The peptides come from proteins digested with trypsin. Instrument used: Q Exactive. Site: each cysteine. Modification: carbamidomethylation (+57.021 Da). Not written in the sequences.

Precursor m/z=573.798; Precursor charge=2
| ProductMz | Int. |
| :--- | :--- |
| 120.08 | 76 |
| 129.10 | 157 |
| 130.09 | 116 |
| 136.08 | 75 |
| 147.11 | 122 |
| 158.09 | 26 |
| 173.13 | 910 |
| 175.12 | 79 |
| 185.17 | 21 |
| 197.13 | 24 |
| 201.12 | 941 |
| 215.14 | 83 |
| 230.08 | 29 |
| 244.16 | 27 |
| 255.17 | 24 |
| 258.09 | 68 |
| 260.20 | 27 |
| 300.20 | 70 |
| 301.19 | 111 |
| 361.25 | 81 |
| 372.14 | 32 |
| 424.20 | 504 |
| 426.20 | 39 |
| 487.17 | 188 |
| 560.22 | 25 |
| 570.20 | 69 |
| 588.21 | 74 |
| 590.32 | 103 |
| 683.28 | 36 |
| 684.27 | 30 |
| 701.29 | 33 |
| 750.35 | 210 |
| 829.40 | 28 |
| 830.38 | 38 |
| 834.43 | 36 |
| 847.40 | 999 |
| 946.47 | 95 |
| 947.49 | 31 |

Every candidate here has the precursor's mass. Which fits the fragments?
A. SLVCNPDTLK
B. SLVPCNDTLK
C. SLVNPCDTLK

Option B. How many b and y ions does each candidate match? 8 for A, 10 for B and 8 for C.

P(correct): 99%
Fragment matches:
- y1-H2O, 129.10
- y1-NH3, 130.09
- y1, 147.11
- a2, 173.13
- internal VP, 197.13
- b2, 201.12
- internal TL, 215.14
- internal ND, 230.08
- internal PC, 258.09
- y2, 260.20
- b3, 300.20
- y3, 361.25
- internal PCN, 372.14
- y7++, 424.20
- internal PCND, 487.17
- internal PCNDT, 588.21
- y5, 590.32
- y6, 750.35
- y7-NH3, 830.38
- y7, 847.40
- y8, 946.47